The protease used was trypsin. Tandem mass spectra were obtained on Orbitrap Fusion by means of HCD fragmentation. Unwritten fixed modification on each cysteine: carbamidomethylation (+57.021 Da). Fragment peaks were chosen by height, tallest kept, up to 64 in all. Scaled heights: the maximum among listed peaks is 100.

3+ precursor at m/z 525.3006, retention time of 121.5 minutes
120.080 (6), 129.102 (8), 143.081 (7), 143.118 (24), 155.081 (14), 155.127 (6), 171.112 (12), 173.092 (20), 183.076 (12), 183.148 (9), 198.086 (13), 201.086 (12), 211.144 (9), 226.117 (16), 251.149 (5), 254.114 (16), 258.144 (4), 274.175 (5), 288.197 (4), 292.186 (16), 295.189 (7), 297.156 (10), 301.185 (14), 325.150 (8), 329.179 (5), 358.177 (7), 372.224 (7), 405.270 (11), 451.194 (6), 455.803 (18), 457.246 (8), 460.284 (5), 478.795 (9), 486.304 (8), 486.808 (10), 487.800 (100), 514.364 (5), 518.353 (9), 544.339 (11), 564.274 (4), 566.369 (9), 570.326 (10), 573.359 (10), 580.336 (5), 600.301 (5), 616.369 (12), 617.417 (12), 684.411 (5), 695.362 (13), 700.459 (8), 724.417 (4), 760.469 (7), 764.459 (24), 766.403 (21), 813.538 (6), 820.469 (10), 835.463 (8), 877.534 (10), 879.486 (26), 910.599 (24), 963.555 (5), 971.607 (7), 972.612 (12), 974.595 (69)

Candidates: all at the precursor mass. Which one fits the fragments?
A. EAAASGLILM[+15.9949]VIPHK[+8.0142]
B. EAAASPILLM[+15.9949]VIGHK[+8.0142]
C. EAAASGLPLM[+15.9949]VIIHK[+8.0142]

C
Matched b and y ions per candidate: 8 for A, 4 for B and 13 for C.

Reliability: very strong
Assignments: 155.13 -> y1, 292.19 -> y2, 405.27 -> y3, 518.35 -> y4, 617.42 -> y5, 764.46 -> y6, 877.53 -> y7, 974.60 -> y8, 487.80 -> y8++, 544.34 -> y9++, 616.37 -> y11++, 201.09 -> b2, 600.30 -> b7, 274.18 -> y2-H2O, 700.46 -> y6-CH4SO, 813.54 -> y7-CH4SO, 910.60 -> y8-CH4SO, 455.80 -> y8-CH4SO++, 183.08 -> b2-H2O, 254.11 -> b3-H2O, 325.15 -> b4-H2O, 173.09 -> a2, 143.08 -> int(AA), 143.12 -> int(GL-CO), 171.11 -> int(GL), 183.15 -> int(LP-CO), 211.14 -> int(LP), 251.15 -> int(IH), 258.14 -> int(SGL), 329.18 -> int(ASGL), 358.18 -> int(PLM[+15.9949]), 457.25 -> int(PLM[+15.9949]V)